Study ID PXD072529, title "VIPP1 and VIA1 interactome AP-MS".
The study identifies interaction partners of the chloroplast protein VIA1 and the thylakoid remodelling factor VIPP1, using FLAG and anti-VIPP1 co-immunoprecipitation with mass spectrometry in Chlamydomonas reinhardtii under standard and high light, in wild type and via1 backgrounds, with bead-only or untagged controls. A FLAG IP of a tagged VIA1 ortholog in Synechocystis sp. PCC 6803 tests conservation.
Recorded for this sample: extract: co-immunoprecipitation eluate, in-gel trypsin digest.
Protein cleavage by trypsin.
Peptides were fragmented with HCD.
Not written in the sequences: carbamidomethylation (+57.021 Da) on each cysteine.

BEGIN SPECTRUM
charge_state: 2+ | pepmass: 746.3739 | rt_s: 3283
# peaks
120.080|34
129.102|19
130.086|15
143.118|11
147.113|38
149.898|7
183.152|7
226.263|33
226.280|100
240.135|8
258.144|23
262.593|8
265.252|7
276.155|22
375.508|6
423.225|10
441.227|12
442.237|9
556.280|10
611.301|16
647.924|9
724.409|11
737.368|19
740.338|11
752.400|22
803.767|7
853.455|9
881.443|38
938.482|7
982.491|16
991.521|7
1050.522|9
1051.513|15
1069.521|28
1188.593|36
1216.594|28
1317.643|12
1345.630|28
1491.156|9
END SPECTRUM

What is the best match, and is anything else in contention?
AVDRNPVETSFEK
Match confidence: 0.99

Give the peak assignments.
120.080  F immonium
129.102  y1-H2O
130.086  y1-NH3
143.118  a2
147.113  y1
258.144  a3
276.155  y2
423.225  y3
441.227  b8 2+
442.237  b4
556.280  b5
611.301  y5
724.409  a7
737.368  precursor-H2O 2+
740.338  y6
752.400  b7
853.455  a8
881.443  b8
982.491  b9
1051.513  b10-H2O
1069.521  b10
1188.593  y10-H2O
1216.594  b11
1317.643  a12
1345.630  b12

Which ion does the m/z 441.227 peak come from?
Peak at m/z 441.227, assigned b8 2+: the first 8 residues (AVDRNPVE), charge 2+.

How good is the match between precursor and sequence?
The error is -2.2 ppm, given a calculated m/z of 746.3755.

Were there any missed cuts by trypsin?
1 (after R4).